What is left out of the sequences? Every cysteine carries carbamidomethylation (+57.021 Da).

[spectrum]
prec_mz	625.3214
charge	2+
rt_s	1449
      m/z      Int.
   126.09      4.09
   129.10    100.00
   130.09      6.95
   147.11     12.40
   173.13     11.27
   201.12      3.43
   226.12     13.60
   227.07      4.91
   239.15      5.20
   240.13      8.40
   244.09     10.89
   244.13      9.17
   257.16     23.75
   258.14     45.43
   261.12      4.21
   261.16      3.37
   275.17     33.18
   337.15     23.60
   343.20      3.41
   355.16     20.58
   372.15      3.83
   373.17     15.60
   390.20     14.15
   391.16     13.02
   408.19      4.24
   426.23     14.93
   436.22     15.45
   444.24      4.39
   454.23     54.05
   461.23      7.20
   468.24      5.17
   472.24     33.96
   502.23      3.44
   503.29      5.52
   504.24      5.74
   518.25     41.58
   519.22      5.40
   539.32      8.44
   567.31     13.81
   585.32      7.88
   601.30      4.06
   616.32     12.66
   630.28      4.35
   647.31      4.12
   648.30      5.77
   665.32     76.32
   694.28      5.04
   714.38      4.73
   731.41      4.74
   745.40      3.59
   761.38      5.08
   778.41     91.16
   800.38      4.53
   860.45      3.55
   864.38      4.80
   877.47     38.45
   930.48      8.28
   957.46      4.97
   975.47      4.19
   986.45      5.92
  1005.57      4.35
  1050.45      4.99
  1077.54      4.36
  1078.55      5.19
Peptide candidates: {"EDKVIFGADQK": "99%"}
Molecular formula: C55H88N14O19
Error: -5.4 ppm
Bond coverage: 9 of 10
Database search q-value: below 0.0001
Protein: prolyl oligopeptidase (Fjoh_1313, A5FKD2)
Residues: 231-241
Stretches of unproven order: E1-D2
Identified fragments:
129.10: y1-H2O
130.09: y1-NH3
147.11: y1
227.07: b2-H2O
244.09: internal DQ
244.13: internal DK
257.16: y2-H2O
258.14: y2-NH3
261.16: internal IF
275.17: y2
343.20: internal DKV
355.16: b3-H2O
372.15: internal GADQ
373.17: b3
390.20: y3
391.16: internal FGAD
444.24: a4
454.23: b4-H2O
461.23: y4
472.24: b4
503.29: y9^2
518.25: y5
567.31: b5-H2O
585.32: b5
616.32: p-H2O^2
647.31: y6-H2O
648.30: y6-NH3
665.32: y6
714.38: b6-H2O
761.38: y7-NH3
778.41: y7
860.45: b8
877.47: y8
957.46: b9-H2O
975.47: b9
1005.57: y9

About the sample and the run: Taxon: Flavobacterium johnsoniae UW101. Recorded for this sample: strain: UW101; material: soluble fraction; extract: SDS-PAGE gel bands, trypsin digest. The digestion used trypsin. The instrument used was Orbitrap Fusion Lumos.